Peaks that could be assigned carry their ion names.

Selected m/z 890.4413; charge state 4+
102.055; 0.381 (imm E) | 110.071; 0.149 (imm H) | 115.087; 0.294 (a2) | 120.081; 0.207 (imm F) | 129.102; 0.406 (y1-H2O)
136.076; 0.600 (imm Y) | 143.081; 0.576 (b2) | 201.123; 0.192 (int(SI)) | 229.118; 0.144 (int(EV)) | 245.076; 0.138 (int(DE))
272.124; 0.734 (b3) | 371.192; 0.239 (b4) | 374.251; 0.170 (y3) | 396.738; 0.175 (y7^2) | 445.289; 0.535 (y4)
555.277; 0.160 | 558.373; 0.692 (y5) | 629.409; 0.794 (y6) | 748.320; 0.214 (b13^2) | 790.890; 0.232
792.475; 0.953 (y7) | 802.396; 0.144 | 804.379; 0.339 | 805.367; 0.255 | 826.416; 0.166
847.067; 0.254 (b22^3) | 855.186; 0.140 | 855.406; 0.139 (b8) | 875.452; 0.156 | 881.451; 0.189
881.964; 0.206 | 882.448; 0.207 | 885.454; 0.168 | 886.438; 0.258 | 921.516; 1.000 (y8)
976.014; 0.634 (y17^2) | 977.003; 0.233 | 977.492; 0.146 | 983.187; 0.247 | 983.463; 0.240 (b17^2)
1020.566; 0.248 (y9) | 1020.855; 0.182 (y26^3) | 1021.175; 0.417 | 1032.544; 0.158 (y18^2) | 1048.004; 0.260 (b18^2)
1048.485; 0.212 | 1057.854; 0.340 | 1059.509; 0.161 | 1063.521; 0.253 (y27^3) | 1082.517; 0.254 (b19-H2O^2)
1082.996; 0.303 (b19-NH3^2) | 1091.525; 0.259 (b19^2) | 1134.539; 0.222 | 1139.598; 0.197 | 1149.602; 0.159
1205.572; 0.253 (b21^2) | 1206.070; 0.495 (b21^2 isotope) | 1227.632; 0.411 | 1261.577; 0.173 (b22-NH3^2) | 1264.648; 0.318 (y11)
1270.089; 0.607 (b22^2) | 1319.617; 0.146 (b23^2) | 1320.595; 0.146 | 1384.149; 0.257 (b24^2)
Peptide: AAEVQNNQDNHHHLPLFESIDEVEYAIAARK, probability 99%
Modifications: none
Calculated monoisotopic mass: 3557.7288 Da
Mass error: +2.1 ppm
Intensity explained: 72%
Backbone bonds with an ion: 19 of 30
Observed mass: 3557.736 Da

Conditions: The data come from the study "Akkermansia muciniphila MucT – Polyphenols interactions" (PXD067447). The sample originates from Akkermansia muciniphila ATCC BAA-835. The peptides result from digestion with trypsin. Tandem mass spectra were obtained on Orbitrap Exploris 480 by means of HCD fragmentation.